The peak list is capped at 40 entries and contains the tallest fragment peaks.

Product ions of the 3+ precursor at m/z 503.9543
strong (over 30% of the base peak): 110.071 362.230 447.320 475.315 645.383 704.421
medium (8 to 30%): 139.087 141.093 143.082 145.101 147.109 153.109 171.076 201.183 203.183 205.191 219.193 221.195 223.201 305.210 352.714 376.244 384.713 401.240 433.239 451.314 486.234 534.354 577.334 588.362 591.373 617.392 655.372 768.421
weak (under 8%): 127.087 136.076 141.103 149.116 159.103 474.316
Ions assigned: 451.314 = y1, 655.372 = y3, 768.421 = y4, 384.713 = y4++, 433.239 = y5++, 362.230 = b1, 475.315 = b2, 588.362 = b3, 645.383 = b4, 534.354 = y2-CH4SO, 591.373 = y3-CH4SO, 704.421 = y4-CH4SO, 352.714 = y4-CH4SO++, 401.240 = y5-CH4SO++, 447.320 = a2, 617.392 = a4, 143.082 = internal-P[+15.9949]G-CO, 171.076 = internal-P[+15.9949]G, 305.210 = whole tag
First choice: [+304.2054]-GLP[+15.9949]GPP[+15.9949]GM[+15.9949]K[+304.2054]
Probability: 90%
Not ruled out: none found
PTMs: an iTRAQ 8-plex tag on the N-terminus, oxidation on P3, oxidation on P6, oxidation on M8 and an iTRAQ 8-plex tag on K9 | Chemical formula: C52[13C]14H112N16[15N]2O19S | Calculated mass: 1508.8482 Da | Mass error: -4.7 ppm | Explained intensity: 70% | Bonds covered: 7 of 8 | Residues the ladder does not order: G7-M8

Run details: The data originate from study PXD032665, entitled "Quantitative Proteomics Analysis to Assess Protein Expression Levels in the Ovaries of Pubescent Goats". Biological source: Capra hircus. The protease here was trypsin. Acquisition was done on Q Exactive HF.